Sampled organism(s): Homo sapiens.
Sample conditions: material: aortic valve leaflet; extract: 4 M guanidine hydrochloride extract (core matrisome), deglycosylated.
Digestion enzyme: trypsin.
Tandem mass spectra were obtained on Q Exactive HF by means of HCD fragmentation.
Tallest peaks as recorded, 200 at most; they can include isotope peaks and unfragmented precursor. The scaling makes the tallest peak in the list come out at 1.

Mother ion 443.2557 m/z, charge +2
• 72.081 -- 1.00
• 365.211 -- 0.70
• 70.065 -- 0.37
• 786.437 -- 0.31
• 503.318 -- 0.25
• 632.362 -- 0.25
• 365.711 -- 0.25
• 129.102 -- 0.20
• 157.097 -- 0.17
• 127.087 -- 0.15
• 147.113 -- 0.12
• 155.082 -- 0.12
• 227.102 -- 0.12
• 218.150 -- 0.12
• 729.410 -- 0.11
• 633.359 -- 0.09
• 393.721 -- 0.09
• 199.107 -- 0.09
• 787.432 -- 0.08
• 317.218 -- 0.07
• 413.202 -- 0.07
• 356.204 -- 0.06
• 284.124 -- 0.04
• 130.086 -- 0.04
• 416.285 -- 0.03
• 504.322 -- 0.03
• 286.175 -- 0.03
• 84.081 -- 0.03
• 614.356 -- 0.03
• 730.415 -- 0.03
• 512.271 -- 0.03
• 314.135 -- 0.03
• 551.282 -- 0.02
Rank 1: VGPESVVAK, probability 99%
Bonds covered: 8 of 8
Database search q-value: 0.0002
Protein's organism: Homo sapiens
Observed mass: 884.497 Da
Ion assignments:
  70.065 immonium P
  72.081 immonium V
  84.081 immonium K-NH3
  127.087 internal-GP-CO
  129.102 a2
  130.086 y1-NH3
  147.113 y1
  155.082 internal-GP
  157.097 b2
  199.107 internal-PE-CO
  218.150 y2
  227.102 internal-PE
  284.124 internal-GPE
  286.175 internal-SVV
  314.135 internal-PES
  317.218 y3
  356.204 y7-H2O++
  365.211 y7++
  365.711 y7++ M+1
  393.721 y8++
  413.202 internal-PESV
  416.285 y4
  503.318 y5
  504.322 y5 M+1
  512.271 internal-PESVV
  551.282 b6-H2O
  614.356 y6-H2O
  632.362 y6
  633.359 y6 M+1
  729.410 y7
  730.415 y7 M+1
  786.437 y8